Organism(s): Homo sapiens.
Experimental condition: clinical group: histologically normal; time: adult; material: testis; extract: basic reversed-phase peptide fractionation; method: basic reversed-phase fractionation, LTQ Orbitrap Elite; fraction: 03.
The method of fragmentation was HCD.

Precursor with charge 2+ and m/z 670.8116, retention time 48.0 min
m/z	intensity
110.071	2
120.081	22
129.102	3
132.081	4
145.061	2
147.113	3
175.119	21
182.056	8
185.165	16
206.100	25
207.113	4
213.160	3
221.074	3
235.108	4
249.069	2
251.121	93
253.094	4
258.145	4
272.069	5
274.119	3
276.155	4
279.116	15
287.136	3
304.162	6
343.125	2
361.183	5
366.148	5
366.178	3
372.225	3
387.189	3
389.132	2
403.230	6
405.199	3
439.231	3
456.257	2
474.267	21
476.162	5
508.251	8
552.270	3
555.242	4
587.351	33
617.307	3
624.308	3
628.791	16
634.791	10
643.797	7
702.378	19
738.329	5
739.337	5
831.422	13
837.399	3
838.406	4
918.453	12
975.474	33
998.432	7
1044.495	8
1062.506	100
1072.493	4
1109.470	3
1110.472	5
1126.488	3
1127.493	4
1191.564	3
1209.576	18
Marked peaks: y1 (175.119); y2 (304.162); y3 (403.230); y4 (474.267); y5 (587.351); y6 (702.378); y7 (831.422); y8 (918.453); y9 (975.474); y10 (1062.506); y11 (1209.576); b2 (279.116); b3 (366.148); y2-NH3 (287.136); y4-H2O (456.257); y10-H2O (1044.495); y11-H2O (1191.564); a2 (251.121); internal SG (145.061); internal FS-CO (207.113); internal FS (235.108); internal GSED (389.132); Imm-F (120.081)
Candidate: MFSGSEDIAVER (very strong)
PTMs: none
Matched intensity: 68%
Source protein: Acrosomal protein KIAA1210 (KIAA1210, Q9ULL0)